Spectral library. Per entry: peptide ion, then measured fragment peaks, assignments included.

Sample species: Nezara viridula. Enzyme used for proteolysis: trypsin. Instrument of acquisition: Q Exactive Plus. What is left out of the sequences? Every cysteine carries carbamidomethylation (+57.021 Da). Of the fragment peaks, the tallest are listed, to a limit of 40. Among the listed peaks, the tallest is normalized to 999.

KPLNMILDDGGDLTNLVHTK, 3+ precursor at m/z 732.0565
201.123(85)(int. LD-CO) 229.118(100)(int. LD) 230.077(80)(int. DGG) 239.114(102)(int. HT)
248.160(274)(y2) 344.145(80)(int. LDD) 345.105(146)(int. DDGG) 359.175(95)(int. LNM)
367.208(179)(y3-H2O) 385.219(566)(y3) 406.734(133)(y7++) 460.129(92)
463.276(146)(y8++) 484.288(338)(y4) 520.782(92)(b9++) 569.311(124)(int. PLNMI)
573.214(127) 577.812(88)(y11++) 584.322(299)(b5) 597.373(208)(y5)
626.306(86)(b12-H2O++) 635.312(324)(b12++) 694.390(76)(y6-NH3) 697.406(544)(b6)
711.414(592)(y6) 726.053(134)(prec-H2O+++) 733.873(79)(b14-NH3++) 742.380(81)(b14++)
794.453(122)(y7-H2O) 810.490(257)(b7) 812.463(999)(y7) 925.531(450)
1040.552(312)(b9) 1097.578(156)(b10) 1154.606(224) 1251.608(119)(b12-H2O)
1269.617(807)(b12) 1382.699(94)(b13) 1384.676(166)(y13) 1385.660(79)
Certainty: 0.99